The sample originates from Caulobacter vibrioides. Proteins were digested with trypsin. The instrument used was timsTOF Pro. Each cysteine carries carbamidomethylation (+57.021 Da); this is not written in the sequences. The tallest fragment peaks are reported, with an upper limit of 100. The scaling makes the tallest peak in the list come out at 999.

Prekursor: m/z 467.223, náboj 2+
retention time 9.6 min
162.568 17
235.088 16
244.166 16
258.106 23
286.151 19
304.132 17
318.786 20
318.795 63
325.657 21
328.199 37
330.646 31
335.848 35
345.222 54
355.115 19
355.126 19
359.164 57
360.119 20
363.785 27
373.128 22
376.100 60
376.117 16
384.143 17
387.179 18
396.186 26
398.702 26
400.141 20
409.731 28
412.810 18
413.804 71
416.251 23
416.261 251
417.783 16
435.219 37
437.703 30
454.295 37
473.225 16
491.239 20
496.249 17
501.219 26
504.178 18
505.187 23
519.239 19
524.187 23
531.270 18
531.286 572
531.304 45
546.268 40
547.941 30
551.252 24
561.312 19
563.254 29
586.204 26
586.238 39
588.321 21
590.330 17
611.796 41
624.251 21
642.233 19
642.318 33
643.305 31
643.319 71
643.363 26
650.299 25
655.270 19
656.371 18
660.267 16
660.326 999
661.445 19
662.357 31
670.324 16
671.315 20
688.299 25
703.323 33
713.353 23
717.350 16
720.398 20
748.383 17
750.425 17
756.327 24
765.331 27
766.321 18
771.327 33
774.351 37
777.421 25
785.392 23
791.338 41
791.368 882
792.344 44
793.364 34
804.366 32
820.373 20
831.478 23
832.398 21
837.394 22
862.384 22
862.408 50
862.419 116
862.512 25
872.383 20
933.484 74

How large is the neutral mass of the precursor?
Result 932.431 Da; calc: (m/z − 1.00728) × 2.

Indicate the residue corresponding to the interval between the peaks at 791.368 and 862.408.
The interval measures 71.040 and matches alanine (A), residue mass 71.037.

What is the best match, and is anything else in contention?
AAMEDAGIR
Confidence: almost certain, 99%

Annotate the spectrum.
660.326: y6; 791.368: y7; 531.286: y5; 416.261: y4; 345.222: y3; 862.408: y8; 328.199: y3-NH3; 774.351: y7-NH3; 642.318: y6-H2O; 643.305: y6-NH3; 396.186: y7 2+; 387.179: y7-H2O 2+; 376.117: internal-MED

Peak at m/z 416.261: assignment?
m/z 416.261: y4, the last 4 residues (AGIR), charge 1+.

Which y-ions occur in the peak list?
y3, y4, y5, y6, y7 and y8.